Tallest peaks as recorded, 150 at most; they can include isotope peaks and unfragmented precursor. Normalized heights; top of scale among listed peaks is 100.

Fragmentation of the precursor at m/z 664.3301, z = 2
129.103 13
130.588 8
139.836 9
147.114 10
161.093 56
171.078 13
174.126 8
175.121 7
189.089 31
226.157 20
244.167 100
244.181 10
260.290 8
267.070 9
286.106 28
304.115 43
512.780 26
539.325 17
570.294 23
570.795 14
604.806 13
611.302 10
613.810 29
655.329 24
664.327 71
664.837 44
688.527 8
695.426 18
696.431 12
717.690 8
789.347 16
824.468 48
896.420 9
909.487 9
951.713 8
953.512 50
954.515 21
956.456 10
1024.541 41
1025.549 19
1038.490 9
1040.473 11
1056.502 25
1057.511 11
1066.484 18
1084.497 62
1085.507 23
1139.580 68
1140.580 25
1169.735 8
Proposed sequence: TSDAEERPPTPK
P(correct): 99%
Modified residues: none | Precursor mass error: +3.1 ppm | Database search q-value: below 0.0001 | Protein: Zinc finger protein 608-like isoform X1 (LOC113505134, A0A7E5WT87) | Protein positions: 405-416 | Protein's organism: Trichoplusia ni | Observed mass: 1326.646 Da
Peak labels:
y2	244.167
y10	1139.580
b10	1084.497
a2	161.093
y8	953.512
y7	824.468
b3	304.115
y9	1024.541
b2	189.089
y11²⁺	613.810
b3-H2O	286.106
y9²⁺	512.780
a10	1056.502
y10+i	1140.580
prec-H2O²⁺	655.329
b10+i	1085.507
y10²⁺	570.294
y8+i	954.515
y2-H2O	226.157
y9+i	1025.549
b10-H2O	1066.484
y6	695.426
y5	539.325
b7	789.347
y10²⁺+i	570.795
b2-H2O	171.078
y1-H2O	129.103
y11-H2O²⁺	604.806
y6+i	696.431
a10+i	1057.511
y1	147.114

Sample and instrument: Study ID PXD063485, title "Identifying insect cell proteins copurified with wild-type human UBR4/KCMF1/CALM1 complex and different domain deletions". This sample is of Trichoplusia ni origin. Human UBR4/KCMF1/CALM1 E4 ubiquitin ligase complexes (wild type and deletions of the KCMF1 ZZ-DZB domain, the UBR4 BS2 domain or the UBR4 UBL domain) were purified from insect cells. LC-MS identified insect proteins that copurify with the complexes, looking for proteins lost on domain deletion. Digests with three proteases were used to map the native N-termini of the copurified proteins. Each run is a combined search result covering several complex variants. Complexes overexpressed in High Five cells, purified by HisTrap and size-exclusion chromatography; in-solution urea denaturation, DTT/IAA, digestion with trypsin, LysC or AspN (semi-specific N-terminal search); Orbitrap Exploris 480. The peptides result from digestion with trypsin. Tandem mass spectra were obtained on Orbitrap Exploris 480 by means of HCD fragmentation.